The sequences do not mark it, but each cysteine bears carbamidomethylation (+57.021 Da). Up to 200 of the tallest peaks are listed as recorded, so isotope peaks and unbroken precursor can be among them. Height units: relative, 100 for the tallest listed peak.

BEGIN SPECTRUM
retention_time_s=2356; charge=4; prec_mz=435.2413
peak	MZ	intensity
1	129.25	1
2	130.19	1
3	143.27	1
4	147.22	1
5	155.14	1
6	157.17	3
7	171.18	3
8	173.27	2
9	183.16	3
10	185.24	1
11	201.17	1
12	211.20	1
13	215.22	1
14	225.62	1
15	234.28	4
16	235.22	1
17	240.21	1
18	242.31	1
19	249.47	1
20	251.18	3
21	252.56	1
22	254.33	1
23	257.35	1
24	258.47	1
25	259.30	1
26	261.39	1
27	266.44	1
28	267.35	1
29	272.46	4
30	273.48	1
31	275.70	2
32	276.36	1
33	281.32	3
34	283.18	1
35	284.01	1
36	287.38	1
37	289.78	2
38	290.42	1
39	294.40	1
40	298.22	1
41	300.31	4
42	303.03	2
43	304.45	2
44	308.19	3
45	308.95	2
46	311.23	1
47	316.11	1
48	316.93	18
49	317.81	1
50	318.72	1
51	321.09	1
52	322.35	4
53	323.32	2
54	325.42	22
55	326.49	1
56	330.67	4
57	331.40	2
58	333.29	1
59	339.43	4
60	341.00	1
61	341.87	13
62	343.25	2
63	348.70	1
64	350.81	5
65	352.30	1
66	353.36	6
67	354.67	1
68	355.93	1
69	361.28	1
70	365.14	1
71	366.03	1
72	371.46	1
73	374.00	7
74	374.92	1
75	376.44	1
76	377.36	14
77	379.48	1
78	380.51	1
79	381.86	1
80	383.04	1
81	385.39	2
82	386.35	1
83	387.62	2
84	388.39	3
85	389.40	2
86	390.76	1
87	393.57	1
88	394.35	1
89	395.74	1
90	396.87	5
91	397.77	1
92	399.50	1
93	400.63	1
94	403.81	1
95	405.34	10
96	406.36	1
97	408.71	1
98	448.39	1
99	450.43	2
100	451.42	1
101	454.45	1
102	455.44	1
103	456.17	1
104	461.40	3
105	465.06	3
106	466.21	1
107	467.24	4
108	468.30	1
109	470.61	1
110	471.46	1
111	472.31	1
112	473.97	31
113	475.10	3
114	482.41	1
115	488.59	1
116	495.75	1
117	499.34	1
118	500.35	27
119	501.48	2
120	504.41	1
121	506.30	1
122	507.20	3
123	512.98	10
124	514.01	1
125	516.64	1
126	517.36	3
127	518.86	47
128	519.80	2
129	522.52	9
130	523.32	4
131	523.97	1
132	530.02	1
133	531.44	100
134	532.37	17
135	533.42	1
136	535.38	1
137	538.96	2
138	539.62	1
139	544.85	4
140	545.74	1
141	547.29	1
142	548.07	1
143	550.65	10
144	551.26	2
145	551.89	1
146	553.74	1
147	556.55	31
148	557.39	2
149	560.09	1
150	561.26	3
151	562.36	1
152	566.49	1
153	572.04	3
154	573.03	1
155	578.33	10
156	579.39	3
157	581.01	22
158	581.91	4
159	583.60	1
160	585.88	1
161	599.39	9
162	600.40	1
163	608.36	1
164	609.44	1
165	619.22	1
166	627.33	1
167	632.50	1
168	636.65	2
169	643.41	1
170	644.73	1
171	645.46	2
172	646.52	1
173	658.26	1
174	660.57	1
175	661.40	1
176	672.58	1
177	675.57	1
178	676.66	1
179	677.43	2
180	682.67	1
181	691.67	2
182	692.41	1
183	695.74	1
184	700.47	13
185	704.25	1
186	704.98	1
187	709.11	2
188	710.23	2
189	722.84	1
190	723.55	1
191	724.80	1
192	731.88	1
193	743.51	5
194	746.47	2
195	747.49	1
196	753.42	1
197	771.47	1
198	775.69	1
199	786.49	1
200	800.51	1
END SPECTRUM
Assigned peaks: 517.36 y4 | 645.46 y5 | 746.47 y6 | 473.97 y8^2 | 531.44 y9^2 | 581.01 y10^2 | 709.11 y12^2 | 518.86 y13^3 | 556.55 y14^3 | 322.35 b3 | 578.33 b5 | 396.87 b7^2 | 500.35 y4-17 | 522.52 y9-18^2 | 561.26 b5-17 | 157.17 a2 | 501.48 y4-17 isotope | 562.36 b5-17 isotope | 579.39 b5 isotope | 646.52 y5 isotope | 747.49 y6 isotope
Candidate: ALHQQVDSLTKQIEK (high)
Modified residues: none
Calculated monoisotopic mass: 1736.9421 Da
Precursor mass error: -3.4 ppm
Protein match: Polyhydroxyalkanoate granule-associated protein GA2 (PP_5007, Q88D21)
Location: 116-130
Organism: Pseudomonas putida
Residues the ladder does not order: S8-L9, Q12-K15

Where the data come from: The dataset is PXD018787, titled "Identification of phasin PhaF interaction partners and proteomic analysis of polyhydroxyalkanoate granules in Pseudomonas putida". The sample was taken from Pseudomonas putida KT2440. Sample details: strain: KT2440; material: soluble cell lysate, Ni-Sepharose eluate; treatment: His6-PhaF bait pull-down; medium: M63 nitrogen-limited minimal medium with 15 mM sodium octanoate; time: 24 hours; extract: Ni-Sepharose affinity elution. Protease for the digest: trypsin. Mass spectrometer LTQ Orbitrap Velos, fragmentation CID. Fragments were measured at unit resolution, so match them within 0.5 m/z.